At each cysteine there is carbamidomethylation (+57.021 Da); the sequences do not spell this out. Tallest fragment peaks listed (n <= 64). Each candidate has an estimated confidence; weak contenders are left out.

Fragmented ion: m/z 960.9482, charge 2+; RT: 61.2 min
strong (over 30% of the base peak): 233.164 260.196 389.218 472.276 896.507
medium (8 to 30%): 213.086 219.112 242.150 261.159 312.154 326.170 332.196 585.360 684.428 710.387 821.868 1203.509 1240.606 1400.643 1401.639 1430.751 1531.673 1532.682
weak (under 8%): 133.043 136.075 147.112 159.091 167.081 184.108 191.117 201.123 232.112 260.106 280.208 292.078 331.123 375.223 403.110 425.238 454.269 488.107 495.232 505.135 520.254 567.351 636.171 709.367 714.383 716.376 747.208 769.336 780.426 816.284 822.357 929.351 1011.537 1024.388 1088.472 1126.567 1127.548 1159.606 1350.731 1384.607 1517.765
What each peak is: 133.043 -> imm C(cam), 147.112 -> y1, 213.086 -> DP internal, 232.112 -> QM-28 internal, 233.164 -> a2, 242.150 -> LQ internal, 260.106 -> QM internal, 260.196 -> y2, 261.159 -> b2, 292.078 -> MC internal, 312.154 -> PDV internal, 326.170 -> LPD internal, 375.223 -> y3, 389.218 -> b3, 425.238 -> PDVL internal, 454.269 -> y4-18, 472.276 -> y4, 505.135 -> CNDD internal, 520.254 -> b4, 567.351 -> y5-18, 585.360 -> y5, 684.428 -> y6, 896.507 -> y8, 1011.537 -> y9, 1024.388 -> b8, 1126.567 -> y10, 1240.606 -> y11, 1400.643 -> y12, 1401.639 -> y12 iso1, 1531.673 -> y13, 1532.682 -> y13 iso1
Best match: FLQMCNDDPDVLPDLK selected as M+1 (probable)
Mods: only the fixed ones
Chemical formula: C83H130N20O28S2
Explained intensity: 73%
From protein: 2-oxoglutarate dehydrogenase complex component E1 (OGDH, Q02218)
Organism: Homo sapiens
Residues the ladder does not order: F1-L2, P9-D10

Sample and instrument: The material is from Homo sapiens. Sample conditions: strain: HCA2-hTert; material: primary fibroblasts; genotype: ATG5 knockout; treatment: heavy SILAC labeling (13C6 Arg, 13C6 Lys); time: 4 days of labeling; medium: SILAC MEM with 15% dialyzed FBS; setting: confluent quiescent culture; fraction: 3. The peptides come from proteins digested with trypsin. Ions fragmented via HCD.